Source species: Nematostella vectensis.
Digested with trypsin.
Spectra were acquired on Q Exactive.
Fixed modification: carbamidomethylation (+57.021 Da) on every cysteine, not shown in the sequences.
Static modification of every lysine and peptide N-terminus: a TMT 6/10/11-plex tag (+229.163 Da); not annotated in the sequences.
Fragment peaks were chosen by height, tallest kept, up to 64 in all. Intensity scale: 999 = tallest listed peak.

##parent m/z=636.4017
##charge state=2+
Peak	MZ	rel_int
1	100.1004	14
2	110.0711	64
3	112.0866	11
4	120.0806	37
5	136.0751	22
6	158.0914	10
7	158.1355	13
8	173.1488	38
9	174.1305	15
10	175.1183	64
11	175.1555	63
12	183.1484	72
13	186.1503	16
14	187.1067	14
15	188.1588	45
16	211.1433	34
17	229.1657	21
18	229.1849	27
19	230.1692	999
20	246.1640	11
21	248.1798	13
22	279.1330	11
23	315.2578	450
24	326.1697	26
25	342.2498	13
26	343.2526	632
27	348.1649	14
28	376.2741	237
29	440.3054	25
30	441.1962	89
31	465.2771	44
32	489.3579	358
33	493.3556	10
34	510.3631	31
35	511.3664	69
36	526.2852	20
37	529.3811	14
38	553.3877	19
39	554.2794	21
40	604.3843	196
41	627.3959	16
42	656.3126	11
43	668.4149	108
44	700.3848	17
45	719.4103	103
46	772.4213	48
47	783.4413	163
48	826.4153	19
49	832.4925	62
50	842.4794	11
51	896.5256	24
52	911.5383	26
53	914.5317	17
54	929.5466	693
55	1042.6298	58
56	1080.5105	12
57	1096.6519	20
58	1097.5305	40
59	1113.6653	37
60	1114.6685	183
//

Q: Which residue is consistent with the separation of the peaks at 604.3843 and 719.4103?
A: The separation is 115.0260, consistent with aspartate (D) at residue mass 115.0269.

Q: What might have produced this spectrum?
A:
1) LPLDDIK (0.99)

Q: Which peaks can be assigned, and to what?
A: 183.1484 is internal PL-CO, 211.1433 is internal PL, 230.1692 is whole tag, 315.2578 is a1, 326.1697 is internal PLD, 343.2526 is b1, 376.2741 is y1, 440.3054 is b2, 441.1962 is internal PLDD, 465.2771 is y6++, 489.3579 is y2, 553.3877 is b3, 554.2794 is internal PLDDI, 604.3843 is y3, 627.3959 is precursor-H2O++, 668.4149 is b4, 719.4103 is y4, 783.4413 is b5, 832.4925 is y5, 896.5256 is b6, 911.5383 is y6-H2O, 929.5466 is y6

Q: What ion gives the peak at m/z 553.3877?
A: m/z 553.3877 = b3; the first 3 residues (LPL), charge 1+.

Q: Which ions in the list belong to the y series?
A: y1, y2, y3, y4, y5 and y6.